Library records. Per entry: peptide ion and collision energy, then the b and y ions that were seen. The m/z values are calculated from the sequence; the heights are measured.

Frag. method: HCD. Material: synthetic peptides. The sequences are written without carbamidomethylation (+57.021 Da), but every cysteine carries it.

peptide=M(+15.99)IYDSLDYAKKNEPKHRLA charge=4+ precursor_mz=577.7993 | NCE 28
BEGIN PEAKS
203.139(0.7) <y2>
248.653(0.6) <y4++>
261.127(9.6) <b2>
359.240(1.0) <y3>
361.227(15.7) <y6++>
424.190(4.2) <b3>
431.258(1.2) <y11+++>
482.770(1.0) <y8++>
485.612(12.7) <y12+++>
496.299(4.8) <y4>
523.955(3.9) <y13+++>
539.217(0.9) <b4>
546.817(4.7) <y9++>
561.649(3.5) <y14+++>
590.660(20.3) <y15+++>
610.865(4.4) <y10++>
626.249(1.0) <b5>
629.002(33.9) <y16+++>
646.383(5.7) <y11++>
683.357(100.0) <y17+++>
721.052(7.7) <y18+++>
727.915(5.3) <y12++>
785.428(8.5) <y13++>
794.372(1.9) <b13++>
841.970(1.6) <y14++>
854.360(1.1) <b7>
885.487(6.8) <y15++>
943.000(3.9) <y16++>
END PEAKS

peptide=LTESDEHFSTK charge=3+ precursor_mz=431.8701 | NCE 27
BEGIN PEAKS
147.113(23.1) <y1>
215.139(21.3) <b2>
248.160(4.2) <y2>
310.164(3.8) <y5++>
335.193(11.2) <y3>
374.685(9.9) <y6++>
431.214(43.1) <b4>
475.714(51.9) <y8++>
482.261(20.4) <y4>
540.236(50.1) <y9++>
590.759(100.0) <y10++>
619.320(15.2) <y5>
748.362(11.1) <y6>
863.389(10.4) <y7>
950.421(55.7) <y8>
END PEAKS

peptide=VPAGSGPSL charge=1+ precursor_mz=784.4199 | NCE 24
BEGIN PEAKS
197.128(12.5) <b2>
268.166(2.2) <b3>
316.187(26.1) <y3>
325.187(8.1) <b4>
373.208(17.4) <y4>
412.219(49.6) <b5>
460.240(22.9) <y5>
469.241(68.7) <b6>
517.262(61.9) <y6>
566.293(7.1) <b7>
588.299(26.8) <y7>
653.325(38.2) <b8>
685.352(100.0) <y8>
END PEAKS

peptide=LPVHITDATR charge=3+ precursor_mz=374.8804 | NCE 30
BEGIN PEAKS
175.119(31.6) <y1>
211.144(2.4) <b2>
276.167(4.8) <y2>
282.143(1.4) <y5++>
347.204(31.4) <y3>
407.214(100.0) <y7++>
447.271(12.5) <b4>
456.749(15.1) <y8++>
462.231(30.3) <y4>
505.275(31.0) <y9++>
563.278(71.1) <y5>
676.362(56.0) <y6>
813.421(29.2) <y7>
912.490(5.2) <y8>
END PEAKS

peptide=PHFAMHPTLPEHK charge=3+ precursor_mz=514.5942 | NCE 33
BEGIN PEAKS
147.113(61.8) <y1>
207.111(3.9) <y3++>
235.119(100.0) <b2>
284.172(49.4) <y2>
411.229(49.0) <y7++>
413.214(7.3) <y3>
453.224(23.7) <b4>
460.216(10.2) <b8++>
510.267(66.9) <y4>
545.279(7.7) <y9++>
584.265(29.8) <b5>
623.351(21.0) <y5>
629.805(8.9) <b11++>
654.332(32.5) <y11++>
721.324(32.8) <b6>
722.861(18.4) <y12++>
821.452(55.6) <y7>
END PEAKS

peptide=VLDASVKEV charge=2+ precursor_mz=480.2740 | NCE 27
BEGIN PEAKS
118.086(3.9) <y1>
213.160(46.0) <b2>
247.129(1.6) <y2>
316.684(0.2) <y6++>
328.187(17.1) <b3>
357.213(1.7) <b7++>
375.224(21.1) <y3>
399.224(3.0) <b4>
421.735(2.5) <b8++>
430.740(4.3) <y8++>
474.292(6.6) <y4>
486.256(2.4) <b5>
561.324(14.7) <y5>
585.324(1.0) <b6>
632.361(19.5) <y6>
713.419(0.7) <b7>
747.388(100.0) <y7>
842.462(6.2) <b8>
860.472(20.2) <y8>
END PEAKS

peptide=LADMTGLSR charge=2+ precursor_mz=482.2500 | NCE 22
BEGIN PEAKS
175.119(6.8) <y1>
185.128(46.8) <b2>
262.151(4.4) <y2>
300.155(29.7) <b3>
425.708(6.1) <y8++>
432.257(31.1) <y4>
533.304(37.5) <y5>
664.345(22.0) <y6>
779.372(100.0) <y7>
850.409(40.6) <y8>
END PEAKS

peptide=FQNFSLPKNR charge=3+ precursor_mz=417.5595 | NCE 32
BEGIN PEAKS
175.119(6.7) <y1>
209.132(0.3) <y3++>
257.658(19.4) <y4++>
276.134(8.8) <b2>
289.162(6.5) <y2>
314.200(4.4) <y5++>
357.716(4.7) <y6++>
390.177(4.1) <b3>
417.257(12.2) <y3>
431.251(8.8) <y7++>
488.272(8.3) <y8++>
514.310(100.0) <y4>
537.246(1.4) <b4>
552.301(1.7) <y9++>
624.278(0.6) <b5>
627.394(14.9) <y5>
714.426(35.7) <y6>
861.494(7.9) <y7>
975.537(1.2) <y8>
END PEAKS

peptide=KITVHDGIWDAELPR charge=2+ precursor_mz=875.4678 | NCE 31
BEGIN PEAKS
175.119(7.8) <y1>
242.186(5.9) <b2>
272.172(25.2) <y2>
343.234(10.3) <b3>
385.256(28.4) <y3>
442.302(21.9) <b4>
514.298(6.0) <y4>
579.361(24.3) <b5>
585.336(71.2) <y5>
618.822(1.8) <b11++>
654.820(64.0) <y11++>
683.344(2.9) <b12++>
694.388(34.2) <b6>
700.362(16.1) <y6>
704.354(12.5) <y12++>
751.410(4.0) <b7>
754.878(59.6) <y13++>
811.420(28.7) <y14++>
864.494(15.6) <b8>
886.442(47.0) <y7>
999.526(9.4) <y8>
1050.573(4.8) <b9>
1056.547(86.5) <y9>
1165.600(20.1) <b10>
1171.574(75.0) <y10>
1236.637(2.4) <b11>
1308.633(100.0) <y11>
1365.680(9.5) <b12>
1407.702(19.1) <y12>
1478.764(6.6) <b13>
1508.749(19.3) <y13>
1621.833(2.4) <y14>
END PEAKS